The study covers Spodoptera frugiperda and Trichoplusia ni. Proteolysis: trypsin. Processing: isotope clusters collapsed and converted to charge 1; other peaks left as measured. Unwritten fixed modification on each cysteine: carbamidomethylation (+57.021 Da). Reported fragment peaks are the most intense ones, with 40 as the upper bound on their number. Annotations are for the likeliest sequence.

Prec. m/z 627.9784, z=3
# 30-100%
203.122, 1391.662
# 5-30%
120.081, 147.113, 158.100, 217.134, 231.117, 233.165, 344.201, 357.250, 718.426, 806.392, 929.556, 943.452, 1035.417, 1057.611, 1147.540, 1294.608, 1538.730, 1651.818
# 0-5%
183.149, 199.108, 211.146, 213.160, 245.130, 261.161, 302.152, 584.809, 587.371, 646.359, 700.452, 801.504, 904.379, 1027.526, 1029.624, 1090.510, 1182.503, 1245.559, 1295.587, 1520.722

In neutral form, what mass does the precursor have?
It is 1880.913 Da, since (m/z − 1.00728) × 3 gives that value.

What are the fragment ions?
147.11 (y1) | 357.25 (y3) | 646.36 (y6) | 806.39 (y7) | 943.45 (y8) | 1090.51 (y9) | 1147.54 (y10) | 1294.61 (y11) | 1391.66 (y12) | 1538.73 (y13) | 1651.82 (y14) | 231.12 (b2) | 344.20 (b3) | 1520.72 (y13-H2O) | 203.12 (a2) | 183.15 (PI-CO internal) | 211.15 (PI internal) | 213.16 (VL internal) | 217.13 (FP-CO internal) | 233.17 (LF-CO internal) | 245.13 (FP internal) | 261.16 (LF internal) | 302.15 (PFG internal) | 120.08 (Imm-F)

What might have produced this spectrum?
MVLFPFGFHCTGMPIK - confident, 99%

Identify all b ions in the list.
b2 and b3.

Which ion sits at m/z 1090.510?
The ion observed at m/z 1090.510 is y9. It represents the last 9 residues (FHCTGMPIK), charge 1+.

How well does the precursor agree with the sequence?
Calc. m/z 627.9786, error -0.3 ppm.